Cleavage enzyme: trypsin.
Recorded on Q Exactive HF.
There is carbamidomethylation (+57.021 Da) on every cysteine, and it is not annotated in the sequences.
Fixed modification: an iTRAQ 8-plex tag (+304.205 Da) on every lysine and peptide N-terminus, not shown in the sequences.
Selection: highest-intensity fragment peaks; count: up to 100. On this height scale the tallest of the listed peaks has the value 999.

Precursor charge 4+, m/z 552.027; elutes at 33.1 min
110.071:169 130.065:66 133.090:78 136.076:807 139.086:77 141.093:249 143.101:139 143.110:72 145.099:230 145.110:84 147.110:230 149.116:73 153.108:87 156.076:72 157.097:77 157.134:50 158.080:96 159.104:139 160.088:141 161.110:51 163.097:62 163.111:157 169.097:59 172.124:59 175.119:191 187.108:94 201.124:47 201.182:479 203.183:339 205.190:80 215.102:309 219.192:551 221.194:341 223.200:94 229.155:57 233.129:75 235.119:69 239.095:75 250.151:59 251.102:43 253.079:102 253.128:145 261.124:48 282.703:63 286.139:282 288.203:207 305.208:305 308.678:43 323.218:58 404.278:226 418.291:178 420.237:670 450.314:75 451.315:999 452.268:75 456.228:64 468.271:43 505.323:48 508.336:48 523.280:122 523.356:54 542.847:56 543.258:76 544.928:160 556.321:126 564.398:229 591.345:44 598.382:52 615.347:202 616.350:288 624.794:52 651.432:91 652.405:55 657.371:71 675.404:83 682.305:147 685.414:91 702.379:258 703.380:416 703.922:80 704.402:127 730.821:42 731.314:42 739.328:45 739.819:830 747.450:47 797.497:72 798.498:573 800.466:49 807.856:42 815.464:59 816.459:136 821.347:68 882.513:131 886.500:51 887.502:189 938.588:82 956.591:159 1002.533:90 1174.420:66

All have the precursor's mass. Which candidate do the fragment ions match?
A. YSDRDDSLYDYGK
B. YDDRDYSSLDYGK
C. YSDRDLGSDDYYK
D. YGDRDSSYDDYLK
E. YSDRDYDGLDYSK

D
Series b and y, matched ions: 3 for A, 3 for B, 2 for C, 10 for D and 2 for E.

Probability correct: 0.99
Interpreted peaks:
136.08,imm. Y
282.70,y2^2
305.21,intact tag
451.32,y1
456.23,b5^2
468.27,b1
543.26,b7^2
564.40,y2
624.79,b8^2
682.31,b9^2
739.82,b10^2
821.35,b11^2